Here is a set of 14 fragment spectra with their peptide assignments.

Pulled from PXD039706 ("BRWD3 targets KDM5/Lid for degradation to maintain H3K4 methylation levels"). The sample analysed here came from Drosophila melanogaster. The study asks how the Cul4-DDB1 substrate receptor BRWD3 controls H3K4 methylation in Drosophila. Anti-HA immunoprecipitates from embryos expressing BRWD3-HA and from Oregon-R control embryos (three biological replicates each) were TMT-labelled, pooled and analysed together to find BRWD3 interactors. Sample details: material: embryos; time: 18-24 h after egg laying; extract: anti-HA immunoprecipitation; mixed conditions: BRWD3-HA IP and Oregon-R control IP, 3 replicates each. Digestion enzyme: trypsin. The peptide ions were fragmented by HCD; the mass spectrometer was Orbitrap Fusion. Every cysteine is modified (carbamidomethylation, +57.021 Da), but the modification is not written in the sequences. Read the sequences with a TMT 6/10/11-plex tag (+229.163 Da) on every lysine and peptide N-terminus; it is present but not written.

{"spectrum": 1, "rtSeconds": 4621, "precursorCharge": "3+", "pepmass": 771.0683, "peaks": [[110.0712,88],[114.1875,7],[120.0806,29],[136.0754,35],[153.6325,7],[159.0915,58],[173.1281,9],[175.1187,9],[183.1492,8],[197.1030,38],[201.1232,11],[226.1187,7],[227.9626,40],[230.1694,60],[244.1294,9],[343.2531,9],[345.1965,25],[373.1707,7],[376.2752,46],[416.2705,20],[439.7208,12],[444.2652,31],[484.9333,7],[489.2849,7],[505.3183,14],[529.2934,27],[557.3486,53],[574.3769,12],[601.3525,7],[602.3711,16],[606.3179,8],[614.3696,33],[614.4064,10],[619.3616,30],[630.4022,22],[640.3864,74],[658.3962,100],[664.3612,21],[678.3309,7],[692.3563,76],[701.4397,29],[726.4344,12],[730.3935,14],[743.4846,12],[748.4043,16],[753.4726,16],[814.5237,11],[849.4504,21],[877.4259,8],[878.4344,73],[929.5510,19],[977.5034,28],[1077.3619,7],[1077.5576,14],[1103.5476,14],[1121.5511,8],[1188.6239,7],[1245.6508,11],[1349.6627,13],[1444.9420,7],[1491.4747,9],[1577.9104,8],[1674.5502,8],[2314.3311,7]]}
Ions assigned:
immonium Y: 136.0754
immonium W: 159.0915
int(VGS-H2O): 226.1187
tag ion: 230.1694
int(VGS): 244.1294
int(GSID): 373.1707
y_1: 376.2752
y_2: 505.3183
b_3: 529.2934
y_3-H2O: 601.3525
y_3: 619.3616
a_4: 664.3612
b_4: 692.3563
y_4-H2O: 730.3935
y_4: 748.4043
y_5: 849.4504
b_5: 878.4344
b_6: 977.5034
y_7: 1077.5576
b_8-H2O: 1103.5476
b_8: 1121.5511
b_10: 1349.6627
Peptide call: ANNYWVGSIDLTENEK (confident, 99%)
Calculated monoisotopic mass: 2310.1898 Da | Observed mass: 2310.183 Da | Order taken from the database: A1-N3, G7-S8

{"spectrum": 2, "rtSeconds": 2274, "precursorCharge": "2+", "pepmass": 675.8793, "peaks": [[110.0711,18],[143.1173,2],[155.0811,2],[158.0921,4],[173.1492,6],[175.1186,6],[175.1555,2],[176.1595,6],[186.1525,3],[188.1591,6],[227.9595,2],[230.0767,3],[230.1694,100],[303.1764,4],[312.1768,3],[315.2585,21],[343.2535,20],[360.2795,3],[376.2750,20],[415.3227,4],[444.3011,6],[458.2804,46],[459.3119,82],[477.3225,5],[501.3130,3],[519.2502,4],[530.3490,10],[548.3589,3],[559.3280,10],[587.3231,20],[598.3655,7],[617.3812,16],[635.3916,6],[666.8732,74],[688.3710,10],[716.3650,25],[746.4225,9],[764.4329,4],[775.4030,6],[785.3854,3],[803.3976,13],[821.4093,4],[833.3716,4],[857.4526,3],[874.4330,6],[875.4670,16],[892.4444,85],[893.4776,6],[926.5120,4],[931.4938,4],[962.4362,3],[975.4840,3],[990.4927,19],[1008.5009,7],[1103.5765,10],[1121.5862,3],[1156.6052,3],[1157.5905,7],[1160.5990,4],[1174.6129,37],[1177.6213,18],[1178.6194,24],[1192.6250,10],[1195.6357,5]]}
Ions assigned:
tag ion: 230.1694
a_1: 315.2585
b_1: 343.2535
y_1: 376.2750
b_2: 458.2804
y_2-H2O: 459.3119
y_2: 477.3225
y_3-H2O: 530.3490
y_3: 548.3589
a_3: 559.3280
b_3: 587.3231
y_4-H2O: 617.3812
y_4: 635.3916
prec-H2O++: 666.8732
a_4: 688.3710
b_4: 716.3650
y_5-H2O: 746.4225
y_5: 764.4329
a_5: 775.4030
b_5-H2O: 785.3854
b_5: 803.3976
b_6: 874.4330
y_6-H2O: 875.4670
y_6: 893.4776
b_7: 975.4840
y_7-H2O: 990.4927
y_7: 1008.5009
Peptide call: IDEESATK (confident, 99%)
Calculated monoisotopic mass: 1349.7444 Da | Observed mass: 1349.744 Da | Order taken from the database: none

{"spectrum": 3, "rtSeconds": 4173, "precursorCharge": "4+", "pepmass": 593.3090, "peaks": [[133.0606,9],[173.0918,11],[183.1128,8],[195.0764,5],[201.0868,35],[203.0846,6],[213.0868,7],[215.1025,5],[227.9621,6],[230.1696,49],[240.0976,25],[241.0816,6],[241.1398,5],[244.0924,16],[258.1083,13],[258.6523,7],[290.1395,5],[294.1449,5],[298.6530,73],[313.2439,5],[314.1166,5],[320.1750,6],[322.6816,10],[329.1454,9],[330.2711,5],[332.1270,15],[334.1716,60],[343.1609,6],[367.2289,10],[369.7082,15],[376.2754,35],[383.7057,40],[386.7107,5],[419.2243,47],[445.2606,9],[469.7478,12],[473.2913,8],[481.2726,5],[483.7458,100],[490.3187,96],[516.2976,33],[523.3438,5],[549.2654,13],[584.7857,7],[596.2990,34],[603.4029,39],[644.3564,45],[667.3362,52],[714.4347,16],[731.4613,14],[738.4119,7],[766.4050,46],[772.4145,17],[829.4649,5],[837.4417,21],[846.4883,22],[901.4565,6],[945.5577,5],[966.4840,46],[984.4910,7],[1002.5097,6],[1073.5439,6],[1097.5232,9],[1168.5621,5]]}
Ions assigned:
int(AE-CO): 173.0918
int(AE): 201.0868
int(MA): 203.0846
int(VD): 215.1025
tag ion: 230.1696
int(EQ-H2O): 240.0976
b_2++: 241.1398
int(DQ): 244.0924
int(EQ): 258.1083
b_3-NH3++: 290.1395
b_3++: 298.6530
int(AEM-H2O): 314.1166
int(AEQ): 329.1454
int(AEM): 332.1270
b_4++: 334.1716
int(QVD): 343.1609
b_1: 367.2289
y_1: 376.2754
b_5++: 383.7057
b_6++: 419.2243
b_2: 481.2726
b_7++: 483.7458
y_2: 490.3187
b_8++: 549.2654
b_9++: 584.7857
b_3: 596.2990
y_3: 603.4029
b_4: 667.3362
y_4-NH3: 714.4347
y_4: 731.4613
a_5: 738.4119
b_5: 766.4050
y_5-NH3: 829.4649
b_6: 837.4417
y_5: 846.4883
y_6: 945.5577
b_7: 966.4840
b_8: 1097.5232
b_9: 1168.5621
Peptide call: HNDAVAEMAEQVDQLNK (confident, 99%)
Calculated monoisotopic mass: 2369.2051 Da | Observed mass: 2369.207 Da | Order taken from the database: E10-Q11

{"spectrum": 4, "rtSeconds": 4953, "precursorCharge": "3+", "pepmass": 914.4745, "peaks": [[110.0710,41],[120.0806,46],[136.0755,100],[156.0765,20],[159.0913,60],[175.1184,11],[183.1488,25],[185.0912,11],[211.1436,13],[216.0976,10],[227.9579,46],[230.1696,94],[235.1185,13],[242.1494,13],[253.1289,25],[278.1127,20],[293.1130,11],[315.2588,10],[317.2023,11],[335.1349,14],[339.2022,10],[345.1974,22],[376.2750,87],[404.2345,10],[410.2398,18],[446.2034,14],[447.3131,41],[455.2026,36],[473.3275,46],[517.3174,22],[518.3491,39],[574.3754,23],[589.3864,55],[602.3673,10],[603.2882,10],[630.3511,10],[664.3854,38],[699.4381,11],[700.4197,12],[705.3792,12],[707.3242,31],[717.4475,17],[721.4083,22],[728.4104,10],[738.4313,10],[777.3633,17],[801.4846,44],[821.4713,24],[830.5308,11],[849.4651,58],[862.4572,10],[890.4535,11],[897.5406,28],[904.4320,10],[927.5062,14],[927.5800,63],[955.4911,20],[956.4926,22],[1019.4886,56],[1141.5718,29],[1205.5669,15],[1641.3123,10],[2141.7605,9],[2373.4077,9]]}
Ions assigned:
immonium F: 120.0806
immonium Y: 136.0755
immonium W: 159.0913
int(PL-CO): 183.1488
int(PL): 211.1436
tag ion: 230.1696
int(LQ): 242.1494
int(YN): 278.1127
a_1: 317.2023
int(YNG): 335.1349
int(QPL): 339.2022
b_1: 345.1974
y_1: 376.2750
int(PLQA): 410.2398
y_2: 447.3131
y_3: 518.3491
y_4: 589.3864
y_5-NH3: 700.4197
y_5: 717.4475
b_5: 777.3633
y_6: 830.5308
a_6: 862.4572
b_6: 890.4535
y_7: 927.5800
b_7-CH4SO: 955.4911
b_7-CH4SO M+1: 956.4926
b_7: 1019.4886
y_18-H2O++: 1141.5718
b_8: 1205.5669
Peptide call: DPTM[+15.9949]SIEWFYNGQPLQAAAK (confident, 99%)
Calculated monoisotopic mass: 2740.3936 Da | Observed mass: 2740.402 Da | Order taken from the database: P2-S5, F9-Q13

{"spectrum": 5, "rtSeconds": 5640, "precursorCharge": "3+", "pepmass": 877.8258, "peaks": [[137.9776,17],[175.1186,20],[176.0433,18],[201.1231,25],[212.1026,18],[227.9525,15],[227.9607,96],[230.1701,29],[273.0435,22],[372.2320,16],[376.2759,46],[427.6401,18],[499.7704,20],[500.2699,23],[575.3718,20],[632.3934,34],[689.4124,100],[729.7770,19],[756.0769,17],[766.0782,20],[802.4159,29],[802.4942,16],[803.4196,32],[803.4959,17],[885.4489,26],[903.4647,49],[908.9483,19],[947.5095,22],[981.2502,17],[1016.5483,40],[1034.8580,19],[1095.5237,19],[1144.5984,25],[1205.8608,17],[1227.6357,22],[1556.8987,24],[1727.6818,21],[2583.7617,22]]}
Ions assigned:
tag ion: 230.1701
y_1: 376.2759
y_3: 575.3718
y_4: 632.3934
y_5: 689.4124
b_5: 802.4159
y_6: 802.4942
b_6-H2O: 885.4489
b_6: 903.4647
b_7: 1016.5483
b_8: 1144.5984
b_9-H2O: 1227.6357
Peptide call: NELTDTLQTVDISGLLGGAQK (probable, 90%)
Calculated monoisotopic mass: 2630.4533 Da | Observed mass: 2630.456 Da | Order taken from the database: N1-D5, T9-L15, A19-Q20

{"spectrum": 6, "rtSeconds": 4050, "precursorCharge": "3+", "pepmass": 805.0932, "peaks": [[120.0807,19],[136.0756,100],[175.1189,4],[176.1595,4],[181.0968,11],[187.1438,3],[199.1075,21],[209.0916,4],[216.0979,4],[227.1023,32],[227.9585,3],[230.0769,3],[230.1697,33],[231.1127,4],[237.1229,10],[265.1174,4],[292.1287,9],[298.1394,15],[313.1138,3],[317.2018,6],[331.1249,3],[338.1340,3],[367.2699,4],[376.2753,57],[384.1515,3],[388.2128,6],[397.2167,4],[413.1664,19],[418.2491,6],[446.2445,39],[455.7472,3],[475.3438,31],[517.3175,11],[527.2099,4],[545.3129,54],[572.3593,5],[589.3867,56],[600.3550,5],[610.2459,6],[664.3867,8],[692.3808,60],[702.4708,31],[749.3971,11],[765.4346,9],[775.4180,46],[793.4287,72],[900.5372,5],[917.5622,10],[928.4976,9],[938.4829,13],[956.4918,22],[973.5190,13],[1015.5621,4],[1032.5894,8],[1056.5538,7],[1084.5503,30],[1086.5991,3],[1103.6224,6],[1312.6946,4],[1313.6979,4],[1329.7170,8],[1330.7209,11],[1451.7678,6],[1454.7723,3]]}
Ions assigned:
immonium F: 120.0807
immonium Y: 136.0756
int(PE-CO): 199.1075
int(PE-H2O): 209.0916
int(NT): 216.0979
int(PE): 227.1023
int(DN): 230.0769
tag ion: 230.1697
int(TY-CO): 237.1229
int(TY): 265.1174
int(YQ): 292.1287
int(PEA): 298.1394
int(DNT-H2O): 313.1138
b_1: 317.2018
int(DNT): 331.1249
y_1: 376.2753
int(PEAD): 413.1664
a_2: 418.2491
b_2: 446.2445
y_2: 475.3438
a_3: 517.3175
int(PEADN): 527.2099
b_3: 545.3129
y_3-NH3: 572.3593
y_3: 589.3867
a_4: 664.3867
b_4: 692.3808
y_4: 702.4708
a_5: 765.4346
b_5-H2O: 775.4180
b_5: 793.4287
y_6-NH3: 900.5372
y_6: 917.5622
a_6: 928.4976
b_6-H2O: 938.4829
b_6: 956.4918
y_7-NH3: 1015.5621
y_7: 1032.5894
a_7: 1056.5538
b_7: 1084.5503
y_8-NH3: 1086.5991
y_8: 1103.6224
y_10-NH3: 1312.6946
y_10-NH3 M+1: 1313.6979
y_10: 1329.7170
y_10 M+1: 1330.7209
Peptide call: SEVFTYQPEADNTLNVK (confident, 99%)
Calculated monoisotopic mass: 2412.2579 Da | Observed mass: 2412.258 Da | Order taken from the database: P8-E9, N12-T13

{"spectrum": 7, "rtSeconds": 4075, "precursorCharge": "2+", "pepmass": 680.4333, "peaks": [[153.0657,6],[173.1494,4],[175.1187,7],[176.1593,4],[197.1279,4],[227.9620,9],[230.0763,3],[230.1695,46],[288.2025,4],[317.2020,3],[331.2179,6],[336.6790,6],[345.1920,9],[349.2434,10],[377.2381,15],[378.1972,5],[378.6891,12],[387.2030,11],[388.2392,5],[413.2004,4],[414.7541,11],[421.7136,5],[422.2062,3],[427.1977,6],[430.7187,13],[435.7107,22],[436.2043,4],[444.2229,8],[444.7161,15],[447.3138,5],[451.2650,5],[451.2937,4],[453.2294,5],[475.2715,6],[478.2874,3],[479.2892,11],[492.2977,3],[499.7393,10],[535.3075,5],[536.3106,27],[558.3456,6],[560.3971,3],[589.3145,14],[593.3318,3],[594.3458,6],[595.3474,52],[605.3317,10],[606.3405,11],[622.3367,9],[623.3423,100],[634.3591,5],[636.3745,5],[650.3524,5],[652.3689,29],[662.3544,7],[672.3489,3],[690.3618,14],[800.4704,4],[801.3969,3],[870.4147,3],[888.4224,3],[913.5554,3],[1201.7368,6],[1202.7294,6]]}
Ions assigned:
tag ion: 230.1695
b_1: 331.2179
y_2: 447.3138
b_3: 558.3456
y_3: 560.3971
b_5: 800.4704
b_6: 913.5554
Peptide call: TLNLELAK (probable, 90%)
Calculated monoisotopic mass: 1358.8539 Da | Observed mass: 1358.852 Da | Order taken from the database: L2-N3, L4-E5, A7-K8

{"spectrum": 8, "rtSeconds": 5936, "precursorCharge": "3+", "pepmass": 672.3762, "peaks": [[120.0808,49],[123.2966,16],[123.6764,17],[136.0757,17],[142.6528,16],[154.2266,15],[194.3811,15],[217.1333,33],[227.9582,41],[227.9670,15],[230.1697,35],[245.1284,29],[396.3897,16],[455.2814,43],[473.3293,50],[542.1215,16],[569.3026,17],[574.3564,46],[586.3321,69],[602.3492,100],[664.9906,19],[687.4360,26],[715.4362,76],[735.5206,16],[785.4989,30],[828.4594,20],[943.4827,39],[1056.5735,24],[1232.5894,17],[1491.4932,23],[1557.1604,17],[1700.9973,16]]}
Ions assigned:
immonium F: 120.0808
int(PF-CO): 217.1333
tag ion: 230.1697
int(PF): 245.1284
b_3: 455.2814
y_5-NH3: 569.3026
a_4: 574.3564
y_5: 586.3321
b_4: 602.3492
a_5: 687.4360
b_5: 715.4362
y_7: 828.4594
y_8: 943.4827
y_9: 1056.5735
Peptide call: GPAFIPFIDELPSLNR (probable, 90%)
Calculated monoisotopic mass: 2014.1091 Da | Observed mass: 2014.107 Da | Order taken from the database: G1-A3, P6-F7, E10-L11, P12-R16

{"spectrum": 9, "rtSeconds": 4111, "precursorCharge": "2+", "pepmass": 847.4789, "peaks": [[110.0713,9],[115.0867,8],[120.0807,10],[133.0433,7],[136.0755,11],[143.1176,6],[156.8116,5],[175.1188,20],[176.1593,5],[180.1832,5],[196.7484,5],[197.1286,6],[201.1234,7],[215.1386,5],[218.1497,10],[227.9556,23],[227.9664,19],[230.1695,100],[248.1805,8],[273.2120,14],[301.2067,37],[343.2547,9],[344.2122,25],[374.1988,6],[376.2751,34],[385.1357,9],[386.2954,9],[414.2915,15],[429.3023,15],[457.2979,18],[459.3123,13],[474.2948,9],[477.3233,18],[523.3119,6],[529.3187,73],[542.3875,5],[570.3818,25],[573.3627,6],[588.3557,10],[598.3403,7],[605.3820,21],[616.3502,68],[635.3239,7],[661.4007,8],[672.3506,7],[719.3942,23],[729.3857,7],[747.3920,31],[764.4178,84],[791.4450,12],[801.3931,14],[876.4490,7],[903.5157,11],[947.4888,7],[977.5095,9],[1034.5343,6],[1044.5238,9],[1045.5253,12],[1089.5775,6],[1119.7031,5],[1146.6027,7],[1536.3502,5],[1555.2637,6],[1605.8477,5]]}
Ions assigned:
immonium F: 120.0807
tag ion: 230.1695
b_1: 344.2122
y_1: 376.2751
a_2: 429.3023
b_2: 457.2979
y_2-H2O: 459.3123
y_2: 477.3233
a_3: 542.3875
b_3: 570.3818
y_4-NH3: 588.3557
y_4: 605.3820
y_6: 791.4450
b_6: 903.5157
y_8: 977.5095
b_8: 1089.5775
b_9: 1146.6027
Peptide call: NLLFADADGATK (confident, 99%)
Calculated monoisotopic mass: 1692.9452 Da | Observed mass: 1692.943 Da | Order taken from the database: A5-D6, A7-D8

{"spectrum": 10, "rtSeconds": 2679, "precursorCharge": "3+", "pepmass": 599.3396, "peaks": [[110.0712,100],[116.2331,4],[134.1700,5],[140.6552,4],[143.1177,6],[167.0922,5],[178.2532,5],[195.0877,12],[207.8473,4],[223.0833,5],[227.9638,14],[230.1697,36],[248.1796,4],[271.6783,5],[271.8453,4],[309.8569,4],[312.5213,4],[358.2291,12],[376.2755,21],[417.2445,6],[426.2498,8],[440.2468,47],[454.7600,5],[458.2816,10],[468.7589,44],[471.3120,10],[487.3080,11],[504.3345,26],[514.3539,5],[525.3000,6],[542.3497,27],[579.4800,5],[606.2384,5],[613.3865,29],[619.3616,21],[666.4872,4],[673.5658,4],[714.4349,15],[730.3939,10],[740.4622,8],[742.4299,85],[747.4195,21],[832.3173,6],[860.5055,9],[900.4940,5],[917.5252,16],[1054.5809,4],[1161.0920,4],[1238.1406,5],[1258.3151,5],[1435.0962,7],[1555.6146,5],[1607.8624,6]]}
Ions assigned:
immonium H: 110.0712
int(HG-CO): 167.0922
int(HG): 195.0877
tag ion: 230.1697
b_1: 358.2291
y_1: 376.2755
b_6++: 440.2468
b_7++: 468.7589
b_2: 471.3120
y_2-NH3: 487.3080
y_2: 504.3345
a_3: 514.3539
b_8++: 525.3000
b_3: 542.3497
b_4: 613.3865
y_3: 619.3616
a_5: 714.4349
y_4-NH3: 730.3939
b_5: 742.4299
y_4: 747.4195
y_5: 860.5055
y_6-NH3: 900.4940
y_6: 917.5252
y_7: 1054.5809
Peptide call: QLAAEHGLQDQK (confident, 99%)
Calculated monoisotopic mass: 1794.9994 Da | Observed mass: 1794.997 Da | Order taken from the database: none

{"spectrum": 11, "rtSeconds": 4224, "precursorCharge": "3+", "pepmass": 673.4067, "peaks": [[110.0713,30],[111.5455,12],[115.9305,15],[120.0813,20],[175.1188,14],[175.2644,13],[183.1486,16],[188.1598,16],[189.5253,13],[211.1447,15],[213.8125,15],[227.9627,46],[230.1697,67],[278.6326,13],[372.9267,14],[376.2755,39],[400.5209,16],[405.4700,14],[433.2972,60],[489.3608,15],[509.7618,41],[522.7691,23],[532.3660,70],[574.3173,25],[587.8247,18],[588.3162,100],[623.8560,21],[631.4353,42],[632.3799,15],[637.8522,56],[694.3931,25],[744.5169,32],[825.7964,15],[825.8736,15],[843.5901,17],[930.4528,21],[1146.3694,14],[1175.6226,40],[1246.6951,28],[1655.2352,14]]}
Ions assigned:
int(PL-CO): 183.1486
int(PL): 211.1447
tag ion: 230.1697
y_1: 376.2755
y_2: 433.2972
b_7-H2O++: 522.7691
y_3: 532.3660
b_8++: 588.3162
y_4: 631.4353
b_9++: 637.8522
b_10++: 694.3931
y_5: 744.5169
y_6: 843.5901
b_8: 1175.6226
Peptide call: YREEGTPLVLVVGK (probable, 90%)
Calculated monoisotopic mass: 2017.1978 Da | Observed mass: 2017.198 Da | Order taken from the database: Y1-L8

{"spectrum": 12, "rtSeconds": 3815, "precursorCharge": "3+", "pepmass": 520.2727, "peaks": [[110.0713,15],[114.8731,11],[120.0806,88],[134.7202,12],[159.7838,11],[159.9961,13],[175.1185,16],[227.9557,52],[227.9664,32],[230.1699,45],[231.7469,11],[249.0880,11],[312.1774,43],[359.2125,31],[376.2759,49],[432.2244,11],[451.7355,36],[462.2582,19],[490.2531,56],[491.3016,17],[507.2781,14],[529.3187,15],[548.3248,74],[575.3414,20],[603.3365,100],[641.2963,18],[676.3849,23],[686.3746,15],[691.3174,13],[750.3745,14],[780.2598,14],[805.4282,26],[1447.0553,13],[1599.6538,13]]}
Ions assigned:
immonium F: 120.0806
tag ion: 230.1699
b_1: 359.2125
y_1: 376.2759
a_2: 462.2582
b_2: 490.2531
y_2: 491.3016
y_3: 548.3248
a_3: 575.3414
b_3: 603.3365
b_4-CH4SO: 686.3746
b_4: 750.3745
Peptide call: EMLM[+15.9949]NFGDK (confident, 99%)
Calculated monoisotopic mass: 1557.7937 Da | Observed mass: 1557.796 Da | Order taken from the database: N5-F6

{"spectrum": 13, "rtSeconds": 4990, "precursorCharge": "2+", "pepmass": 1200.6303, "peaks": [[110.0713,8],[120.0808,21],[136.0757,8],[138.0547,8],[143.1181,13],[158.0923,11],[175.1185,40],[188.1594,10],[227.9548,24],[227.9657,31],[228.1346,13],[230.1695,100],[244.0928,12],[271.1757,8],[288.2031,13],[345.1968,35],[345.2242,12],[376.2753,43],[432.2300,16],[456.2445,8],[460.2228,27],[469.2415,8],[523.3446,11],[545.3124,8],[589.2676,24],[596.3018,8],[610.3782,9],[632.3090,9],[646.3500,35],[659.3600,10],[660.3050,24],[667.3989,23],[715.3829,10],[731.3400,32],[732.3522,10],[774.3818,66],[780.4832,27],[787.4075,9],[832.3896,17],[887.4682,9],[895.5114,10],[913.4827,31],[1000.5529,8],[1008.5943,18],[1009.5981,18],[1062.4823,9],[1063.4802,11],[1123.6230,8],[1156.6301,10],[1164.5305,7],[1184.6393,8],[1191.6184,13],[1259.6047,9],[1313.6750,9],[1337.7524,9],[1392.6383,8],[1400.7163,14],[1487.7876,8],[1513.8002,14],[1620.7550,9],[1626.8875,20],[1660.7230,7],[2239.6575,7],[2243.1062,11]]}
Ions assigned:
y_1-NH3: 158.0923
y_1: 175.1185
tag ion: 230.1695
b_1: 345.1968
b_2: 432.2300
int(LNDI): 456.2445
int(PTGNV): 469.2415
b_3: 545.3124
b_4: 659.3600
y_7: 715.3829
b_5: 774.3818
b_6: 887.4682
y_9: 913.4827
b_7: 1000.5529
y_12: 1184.6393
prec-H2O++: 1191.6184
y_13: 1313.6750
y_14: 1400.7163
b_12: 1487.7876
y_15: 1513.8002
y_16: 1626.8875
Peptide call: DSLNDILSETGLPTGNVAAQR (confident, 99%)
Calculated monoisotopic mass: 2399.2495 Da | Observed mass: 2399.246 Da | Order taken from the database: T10-L12, P13-T14, G15-Q20

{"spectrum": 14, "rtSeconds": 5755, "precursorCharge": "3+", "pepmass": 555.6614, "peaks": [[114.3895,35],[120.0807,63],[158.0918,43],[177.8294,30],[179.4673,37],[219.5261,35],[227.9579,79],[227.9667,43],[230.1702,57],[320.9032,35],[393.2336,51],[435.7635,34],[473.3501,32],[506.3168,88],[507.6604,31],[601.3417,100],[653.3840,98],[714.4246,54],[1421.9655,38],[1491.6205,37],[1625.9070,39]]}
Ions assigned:
immonium F: 120.0807
y_1-NH3: 158.0918
tag ion: 230.1702
b_1: 393.2336
b_2: 506.3168
y_5: 601.3417
b_3: 653.3840
y_6: 714.4246
Peptide call: YLFLNAIANQLR (probable, 90%)
Calculated monoisotopic mass: 1663.9613 Da | Observed mass: 1663.962 Da | Order taken from the database: L4-A6, A8-R12